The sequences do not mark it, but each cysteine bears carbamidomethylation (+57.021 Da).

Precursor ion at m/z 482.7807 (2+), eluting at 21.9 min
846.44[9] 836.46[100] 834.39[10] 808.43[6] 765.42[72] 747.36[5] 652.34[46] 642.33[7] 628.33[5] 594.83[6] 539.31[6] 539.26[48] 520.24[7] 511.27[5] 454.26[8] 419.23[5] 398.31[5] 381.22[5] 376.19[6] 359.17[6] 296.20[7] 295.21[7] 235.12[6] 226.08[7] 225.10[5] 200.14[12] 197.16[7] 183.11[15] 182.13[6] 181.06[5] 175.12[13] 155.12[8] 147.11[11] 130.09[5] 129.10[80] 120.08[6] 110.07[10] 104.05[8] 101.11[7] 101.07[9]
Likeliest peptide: KALIYNSR (0.99)
Formula: C43H73N13O12
Error: -3.4 ppm
Cleavages seen: 6 of 7
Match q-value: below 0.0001
Species: Flavobacterium johnsoniae
Neutral mass: 963.547 Da
Order not fixed by the main ion series: N6-S7
Peak assignments: 101.11 (a1), 175.12 (y1), 182.13 (b2-H2O), 183.11 (b2-NH3), 200.14 (b2), 295.21 (b3-H2O), 296.20 (b3-NH3), 359.17 (y3-NH3), 376.19 (y3), 539.26 (y4), 652.34 (y5), 765.42 (y6), 836.46 (y7)

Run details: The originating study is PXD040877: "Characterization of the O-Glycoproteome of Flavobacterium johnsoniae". The sample originates from Flavobacterium johnsoniae UW101. Conditions of this sample: strain: UW101; extract: SDS-PAGE gel bands, trypsin digest. Protease used: trypsin. MS/MS acquired on Orbitrap Fusion Lumos.